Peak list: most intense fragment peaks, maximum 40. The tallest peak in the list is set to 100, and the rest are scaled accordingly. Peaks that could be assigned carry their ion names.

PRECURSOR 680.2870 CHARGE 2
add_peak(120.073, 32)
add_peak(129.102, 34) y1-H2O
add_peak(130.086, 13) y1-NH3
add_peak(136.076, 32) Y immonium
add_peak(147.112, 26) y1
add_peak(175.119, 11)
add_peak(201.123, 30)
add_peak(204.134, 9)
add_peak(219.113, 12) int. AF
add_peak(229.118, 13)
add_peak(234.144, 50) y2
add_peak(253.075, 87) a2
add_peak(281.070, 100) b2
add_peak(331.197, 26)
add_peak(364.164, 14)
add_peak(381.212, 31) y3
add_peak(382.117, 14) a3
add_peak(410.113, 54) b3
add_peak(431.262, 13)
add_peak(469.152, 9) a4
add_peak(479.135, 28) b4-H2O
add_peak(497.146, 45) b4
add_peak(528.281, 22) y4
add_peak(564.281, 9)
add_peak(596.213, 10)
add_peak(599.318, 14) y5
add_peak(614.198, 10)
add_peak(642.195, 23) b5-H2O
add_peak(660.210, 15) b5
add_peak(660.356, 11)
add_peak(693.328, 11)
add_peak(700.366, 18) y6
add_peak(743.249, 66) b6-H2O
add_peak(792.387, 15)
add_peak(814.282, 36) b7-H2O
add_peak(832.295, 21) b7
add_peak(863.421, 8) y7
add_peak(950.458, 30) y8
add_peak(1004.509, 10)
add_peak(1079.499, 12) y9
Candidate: C[Pyro-carbamidomethyl]HESYTAFFSK - leaning
Precursor neutral mass: 1358.559 Da

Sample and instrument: The sample: organism: Cuerna striata; material: spermatostyles (pooled from several males); extract: SDS-PAGE gel slice, in-gel tryptic digest; fraction: gel slice 3. The proteins underwent trypsin digestion. Tandem mass spectra were obtained on Orbitrap Fusion Lumos.